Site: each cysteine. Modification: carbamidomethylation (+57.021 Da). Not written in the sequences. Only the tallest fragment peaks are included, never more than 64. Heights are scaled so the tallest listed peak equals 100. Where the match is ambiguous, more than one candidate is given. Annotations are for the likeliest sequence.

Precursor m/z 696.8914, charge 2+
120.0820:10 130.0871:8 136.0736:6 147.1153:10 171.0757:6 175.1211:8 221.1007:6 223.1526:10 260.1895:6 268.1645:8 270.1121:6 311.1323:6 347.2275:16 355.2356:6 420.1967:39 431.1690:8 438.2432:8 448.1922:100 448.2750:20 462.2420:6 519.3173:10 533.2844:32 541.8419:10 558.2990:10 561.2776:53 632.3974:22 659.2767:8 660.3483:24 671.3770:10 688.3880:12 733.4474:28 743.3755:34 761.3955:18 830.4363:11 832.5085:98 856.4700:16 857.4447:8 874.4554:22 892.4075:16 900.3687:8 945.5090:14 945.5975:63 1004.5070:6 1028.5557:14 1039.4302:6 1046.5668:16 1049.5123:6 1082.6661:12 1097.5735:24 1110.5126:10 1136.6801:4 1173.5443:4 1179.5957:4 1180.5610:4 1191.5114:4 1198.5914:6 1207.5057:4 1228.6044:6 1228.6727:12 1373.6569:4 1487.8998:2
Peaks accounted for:
  130.0871 y1-NH3
  147.1153 y1
  311.1323 b3
  347.2275 y3
  420.1967 a4
  431.1690 b4-NH3
  448.1922 b4
  448.2750 y4
  519.3173 y5
  533.2844 a5
  541.8419 y10++
  558.2990 b11-H2O++
  561.2776 b5
  632.3974 y6
  660.3483 b6
  688.3880 parent-NH3++
  733.4474 y7
  743.3755 b7-H2O
  761.3955 b7
  832.5085 y8
  856.4700 b8-H2O
  857.4447 b8-NH3
  945.5090 b9
  945.5975 y9
  1028.5557 b10-H2O
  1046.5668 b10
  1082.6661 y10
  1228.6727 b12-H2O
Interpretation: (-17.03)-QAQHIVTLATSIK (confidence 0.90)
Bonds covered: 9 of 12

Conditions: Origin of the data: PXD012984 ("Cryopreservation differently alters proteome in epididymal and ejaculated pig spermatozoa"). The sample under study is from Sus scrofa domesticus. The study compares the proteome of fresh and frozen-thawed boar spermatozoa taken from the cauda epididymis and from the ejaculate of the same boars, which differ in how well they survive freezing. Four sperm sources (fresh and frozen-thawed, epididymal and ejaculated) were quantified by SWATH with three technical replicates each. Sperm pellets extracted in urea/thiourea/CHAPS buffer, cleaned by 1D SDS-PAGE, in-gel trypsin digestion; nanoLC C18 180 min gradient on TripleTOF 5600, data-dependent acquisition for the spectral library and SWATH for quantification. Conditions of this sample: material: spermatozoa. The digesting enzyme was trypsin. The experiment used TripleTOF 5600 as its mass spectrometer.